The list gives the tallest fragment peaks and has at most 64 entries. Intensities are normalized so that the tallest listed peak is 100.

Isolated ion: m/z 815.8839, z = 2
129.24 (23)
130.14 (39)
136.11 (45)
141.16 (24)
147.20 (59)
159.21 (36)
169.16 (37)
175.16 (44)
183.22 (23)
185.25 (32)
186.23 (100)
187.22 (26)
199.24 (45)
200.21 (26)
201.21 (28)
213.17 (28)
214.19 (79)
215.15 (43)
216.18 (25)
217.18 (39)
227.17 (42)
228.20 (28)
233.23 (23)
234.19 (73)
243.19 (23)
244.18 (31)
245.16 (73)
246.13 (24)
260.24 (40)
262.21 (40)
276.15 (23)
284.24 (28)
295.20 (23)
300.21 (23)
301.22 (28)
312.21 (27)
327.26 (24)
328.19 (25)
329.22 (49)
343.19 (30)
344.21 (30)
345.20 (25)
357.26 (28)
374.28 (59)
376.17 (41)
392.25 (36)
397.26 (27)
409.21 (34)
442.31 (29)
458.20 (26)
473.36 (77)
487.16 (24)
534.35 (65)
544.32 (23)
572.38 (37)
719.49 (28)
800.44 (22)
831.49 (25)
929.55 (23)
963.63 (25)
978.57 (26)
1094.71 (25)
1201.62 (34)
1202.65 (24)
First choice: NFMQM[Oxidation]DEFVVNLK [about even, 50%] or NFM[Oxidation]QMDEFVVNLK [about even, 45%]
Organism: Apis mellifera | Precursor neutral mass: 1629.753 Da
Interpreted peaks (first sequence):
129.24 (23) y1-18
130.14 (39) unknown
136.11 (45) unknown
141.16 (24) unknown
147.20 (59) y1
159.21 (36) unknown
169.16 (37) unknown
175.16 (44) unknown
183.22 (23) unknown
185.25 (32) unknown
186.23 (100) unknown
187.22 (26) unknown
199.24 (45) unknown
200.21 (26) unknown
201.21 (28) unknown
213.17 (28) unknown
214.19 (79) unknown
215.15 (43) unknown
216.18 (25) unknown
217.18 (39) unknown
227.17 (42) unknown
228.20 (28) unknown
233.23 (23) unknown
234.19 (73) a2
243.19 (23) y2-17
244.18 (31) b2-18
245.16 (73) b2-17
246.13 (24) unknown
260.24 (40) y2
262.21 (40) b2
276.15 (23) unknown
284.24 (28) unknown
295.20 (23) unknown
300.21 (23) unknown
301.22 (28) unknown
312.21 (27) unknown
327.26 (24) unknown
328.19 (25) unknown
329.22 (49) unknown
343.19 (30) unknown
344.21 (30) unknown
345.20 (25) unknown
357.26 (28) y3-17
374.28 (59) y3
376.17 (41) b3-17
392.25 (36) unknown
397.26 (27) unknown
409.21 (34) unknown
442.31 (29) unknown
458.20 (26) unknown
473.36 (77) y4
487.16 (24) unknown
534.35 (65) unknown
544.32 (23) unknown
572.38 (37) y5
719.49 (28) y6
800.44 (22) unknown
831.49 (25) y7-17
929.55 (23) unknown
963.63 (25) y8
978.57 (26) unknown
1094.71 (25) unknown
1201.62 (34) unknown
1202.65 (24) unknown

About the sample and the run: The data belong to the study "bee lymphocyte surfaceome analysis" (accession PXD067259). The sample analysed here came from Apis mellifera. The proteins underwent trypsin digestion. Fragment spectra were generated by HCD and measured on Orbitrap Exploris 240. Fragment masses are of low resolution, good to about 0.5 m/z.